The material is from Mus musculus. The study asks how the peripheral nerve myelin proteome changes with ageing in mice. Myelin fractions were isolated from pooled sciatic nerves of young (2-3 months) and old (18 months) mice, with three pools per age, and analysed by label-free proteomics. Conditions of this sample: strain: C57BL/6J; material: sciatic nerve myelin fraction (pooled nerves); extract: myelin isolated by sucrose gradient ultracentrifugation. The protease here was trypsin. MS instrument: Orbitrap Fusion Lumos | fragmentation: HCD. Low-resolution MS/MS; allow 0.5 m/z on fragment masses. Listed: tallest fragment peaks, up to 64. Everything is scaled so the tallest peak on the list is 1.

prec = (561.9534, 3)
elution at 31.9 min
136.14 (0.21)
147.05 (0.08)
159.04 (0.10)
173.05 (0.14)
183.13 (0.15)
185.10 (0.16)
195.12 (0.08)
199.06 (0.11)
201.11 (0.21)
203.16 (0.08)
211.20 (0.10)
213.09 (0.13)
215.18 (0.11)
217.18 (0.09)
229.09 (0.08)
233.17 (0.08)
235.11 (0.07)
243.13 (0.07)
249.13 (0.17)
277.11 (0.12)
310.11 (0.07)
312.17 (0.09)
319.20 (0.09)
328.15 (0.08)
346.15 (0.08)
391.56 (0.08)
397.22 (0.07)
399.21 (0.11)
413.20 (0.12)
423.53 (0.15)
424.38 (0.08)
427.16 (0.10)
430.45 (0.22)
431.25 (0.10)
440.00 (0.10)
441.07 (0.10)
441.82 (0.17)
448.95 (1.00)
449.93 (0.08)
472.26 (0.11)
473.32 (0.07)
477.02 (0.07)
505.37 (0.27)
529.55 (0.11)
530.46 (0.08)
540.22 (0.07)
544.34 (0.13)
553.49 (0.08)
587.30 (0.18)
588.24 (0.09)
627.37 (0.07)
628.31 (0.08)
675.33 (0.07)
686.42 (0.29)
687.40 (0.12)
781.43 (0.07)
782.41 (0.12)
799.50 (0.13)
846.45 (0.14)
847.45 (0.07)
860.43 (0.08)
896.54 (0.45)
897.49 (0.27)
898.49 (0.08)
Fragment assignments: 147.05: y1 | 472.26: y4 | 587.30: y5 | 686.42: y6 | 799.50: y7 | 896.54: y8 | 448.95: y8^2 | 505.37: y9^2 | 346.15: b3 | 675.33: b6 | 217.18: y2-17 | 781.43: y7-18 | 782.41: y7-17 | 213.09: b2-18 | 328.15: b3-18 | 203.16: a2 | 687.40: y6 isotope | 897.49: y8 isotope
Assignment: ETN[+0.9840]LESLPLVDTHSK
Assignment confidence: very strong, 98%
Modifications: deamidation on N3
Backbone bonds with an ion: 8 of 14
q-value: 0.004
Species: Mus musculus
Measured neutral mass: 1682.838 Da